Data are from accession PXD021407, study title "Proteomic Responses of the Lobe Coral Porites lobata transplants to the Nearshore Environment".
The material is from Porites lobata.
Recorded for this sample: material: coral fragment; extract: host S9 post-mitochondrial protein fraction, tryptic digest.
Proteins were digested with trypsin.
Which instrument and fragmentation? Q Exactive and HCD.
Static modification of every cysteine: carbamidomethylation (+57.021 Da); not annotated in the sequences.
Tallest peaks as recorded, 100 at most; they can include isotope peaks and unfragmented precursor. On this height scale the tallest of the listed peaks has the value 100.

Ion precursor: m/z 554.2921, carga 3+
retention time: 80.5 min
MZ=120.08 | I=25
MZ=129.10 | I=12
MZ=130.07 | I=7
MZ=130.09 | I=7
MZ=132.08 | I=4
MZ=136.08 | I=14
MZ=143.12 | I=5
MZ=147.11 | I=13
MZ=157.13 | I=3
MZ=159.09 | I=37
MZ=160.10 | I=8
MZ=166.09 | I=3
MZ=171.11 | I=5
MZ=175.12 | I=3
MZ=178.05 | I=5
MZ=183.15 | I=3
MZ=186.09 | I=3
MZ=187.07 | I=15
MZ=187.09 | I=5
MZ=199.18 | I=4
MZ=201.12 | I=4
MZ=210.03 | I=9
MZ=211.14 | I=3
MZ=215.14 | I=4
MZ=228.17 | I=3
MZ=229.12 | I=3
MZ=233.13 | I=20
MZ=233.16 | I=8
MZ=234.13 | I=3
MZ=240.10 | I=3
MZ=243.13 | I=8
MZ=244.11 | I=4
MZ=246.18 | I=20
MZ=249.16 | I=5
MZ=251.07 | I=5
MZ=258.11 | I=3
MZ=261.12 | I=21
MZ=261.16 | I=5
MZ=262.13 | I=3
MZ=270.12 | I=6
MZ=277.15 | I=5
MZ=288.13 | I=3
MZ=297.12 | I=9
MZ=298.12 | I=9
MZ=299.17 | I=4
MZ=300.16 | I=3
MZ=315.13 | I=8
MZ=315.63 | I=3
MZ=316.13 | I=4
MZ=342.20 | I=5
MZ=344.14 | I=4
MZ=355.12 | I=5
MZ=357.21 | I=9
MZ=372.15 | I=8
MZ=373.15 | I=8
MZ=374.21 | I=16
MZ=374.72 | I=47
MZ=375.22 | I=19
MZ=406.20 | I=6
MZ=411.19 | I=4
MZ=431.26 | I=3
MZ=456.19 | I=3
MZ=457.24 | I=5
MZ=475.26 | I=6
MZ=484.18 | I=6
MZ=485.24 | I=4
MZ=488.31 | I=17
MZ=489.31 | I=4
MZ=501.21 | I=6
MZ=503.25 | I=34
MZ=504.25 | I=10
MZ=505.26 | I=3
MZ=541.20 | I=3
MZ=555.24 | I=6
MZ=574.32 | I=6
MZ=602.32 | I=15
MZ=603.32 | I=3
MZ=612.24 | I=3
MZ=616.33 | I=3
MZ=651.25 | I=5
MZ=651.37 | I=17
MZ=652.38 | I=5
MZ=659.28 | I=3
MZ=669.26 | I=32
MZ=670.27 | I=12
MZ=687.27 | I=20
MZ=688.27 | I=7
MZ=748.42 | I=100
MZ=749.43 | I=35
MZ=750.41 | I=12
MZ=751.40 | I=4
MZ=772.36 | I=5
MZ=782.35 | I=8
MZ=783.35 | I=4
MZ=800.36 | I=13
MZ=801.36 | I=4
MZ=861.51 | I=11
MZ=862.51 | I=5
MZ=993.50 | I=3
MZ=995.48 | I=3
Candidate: EWGEQGLLPYLEVK [very high, 99%]
Modified residues: none
Formula: C78H117N17O23
Monoisotopic mass: 1659.8508 Da
Precursor error: +2.2 ppm
Protein: Aldehyde dehydrogenase domain-containing protein (PLOB_00020019, A0ABN8RKQ5)
Taxon: Porites lobata
Precursor neutral mass: 1659.854 Da
Residues the ladder does not order: E1-G6, L11-E12
Fragment matches: 129.10 y1-H2O | 130.09 y1-NH3 | 136.08 immonium Y | 143.12 GL-CO internal | 147.11 y1 | 159.09 immonium W | 160.10 immonium W M+1 | 171.11 GL internal | 183.15 LP-CO internal | 186.09 QG internal | 187.07 GE internal | 201.12 EV-CO internal | 211.14 LP internal | 215.14 LE-CO internal | 228.17 y2-H2O | 229.12 EV internal | 233.13 PY-CO internal | 234.13 PY-CO internal M+1 | 240.10 EQ-H2O internal | 243.13 LE internal | 244.11 WG internal | 246.18 y2 | 249.16 YL-CO internal | 258.11 EQ internal | 261.12 PY internal | 262.13 PY internal M+1 | 277.15 YL internal | 288.13 a2 | 297.12 GEQ-H2O internal | 298.12 b2-H2O | 299.17 QGL internal | 315.13 GEQ internal | 316.13 GEQ internal M+1 | 342.20 LEV internal | 357.21 y3-H2O | 372.15 GEQG internal | 373.15 WGE internal | 374.21 LPY internal | 374.72 y6++ | 375.22 y6++ M+1 | 406.20 YLE internal | 431.26 y7++ | 484.18 b4-H2O | 488.31 y4 | 489.31 y4 M+1 | 501.21 WGEQ internal | 503.25 PYLE internal | 504.25 PYLE internal M+1 | 505.26 PYLE internal M+2 | 602.32 PYLEV internal | 603.32 PYLEV internal M+1 | 612.24 b5-H2O | 651.37 y5 | 652.38 y5 M+1 | 659.28 a6 | 669.26 b6-H2O | 670.27 b6-H2O M+1 | 687.27 b6 | 688.27 b6 M+1 | 748.42 y6 | 749.43 y6 M+1 | 772.36 a7 | 782.35 b7-H2O | 783.35 b7-H2O M+1 | 800.36 b7 | 801.36 b7 M+1 | 861.51 y7 | 862.51 y7 M+1